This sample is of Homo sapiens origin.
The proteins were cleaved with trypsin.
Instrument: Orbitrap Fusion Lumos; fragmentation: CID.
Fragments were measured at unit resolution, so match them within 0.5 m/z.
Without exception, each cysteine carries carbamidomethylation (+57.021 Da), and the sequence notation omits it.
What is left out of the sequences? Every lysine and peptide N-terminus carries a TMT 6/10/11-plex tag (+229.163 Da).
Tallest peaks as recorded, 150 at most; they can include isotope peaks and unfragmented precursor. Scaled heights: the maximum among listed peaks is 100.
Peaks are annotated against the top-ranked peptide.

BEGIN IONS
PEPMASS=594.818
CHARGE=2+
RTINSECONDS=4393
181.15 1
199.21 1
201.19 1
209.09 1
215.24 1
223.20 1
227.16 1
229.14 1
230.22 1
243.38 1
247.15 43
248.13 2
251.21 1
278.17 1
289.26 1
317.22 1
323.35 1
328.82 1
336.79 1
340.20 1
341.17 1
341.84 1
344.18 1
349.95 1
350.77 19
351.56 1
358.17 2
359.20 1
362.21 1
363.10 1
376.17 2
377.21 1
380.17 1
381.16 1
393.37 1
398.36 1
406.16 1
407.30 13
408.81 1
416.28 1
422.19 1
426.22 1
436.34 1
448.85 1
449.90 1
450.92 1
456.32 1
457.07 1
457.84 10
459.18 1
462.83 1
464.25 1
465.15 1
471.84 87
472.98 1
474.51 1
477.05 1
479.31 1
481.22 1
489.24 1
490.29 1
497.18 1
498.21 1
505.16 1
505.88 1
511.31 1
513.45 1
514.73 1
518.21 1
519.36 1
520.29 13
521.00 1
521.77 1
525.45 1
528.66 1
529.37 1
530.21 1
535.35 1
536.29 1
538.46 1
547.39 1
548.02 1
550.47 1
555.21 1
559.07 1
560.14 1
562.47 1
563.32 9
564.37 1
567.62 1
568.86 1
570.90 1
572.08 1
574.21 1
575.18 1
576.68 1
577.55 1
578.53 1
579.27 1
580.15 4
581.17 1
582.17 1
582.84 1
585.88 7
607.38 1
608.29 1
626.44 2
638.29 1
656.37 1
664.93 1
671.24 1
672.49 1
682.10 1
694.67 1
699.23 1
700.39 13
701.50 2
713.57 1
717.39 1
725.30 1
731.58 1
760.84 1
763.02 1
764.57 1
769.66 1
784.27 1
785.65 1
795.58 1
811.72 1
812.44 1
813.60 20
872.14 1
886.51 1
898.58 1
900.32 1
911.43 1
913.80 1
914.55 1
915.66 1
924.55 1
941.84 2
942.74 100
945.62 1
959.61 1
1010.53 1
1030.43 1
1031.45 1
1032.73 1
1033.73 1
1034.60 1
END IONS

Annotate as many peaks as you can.
942.74 b6; 471.84 b6^2+; 247.15 y2; 813.60 b5; 350.77 b4^2+; 407.30 b5^2+; 520.29 b7^2+; 700.39 b4; 563.32 b3; 585.88 precursor-H2O^2+; 376.17 y3; 358.17 y3-H2O; 701.50 b4 isotope; 564.37 b3 isotope; 359.20 y3-H2O isotope; 377.21 y3 isotope

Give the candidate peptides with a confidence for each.
SFVHLEPM, probability 0.99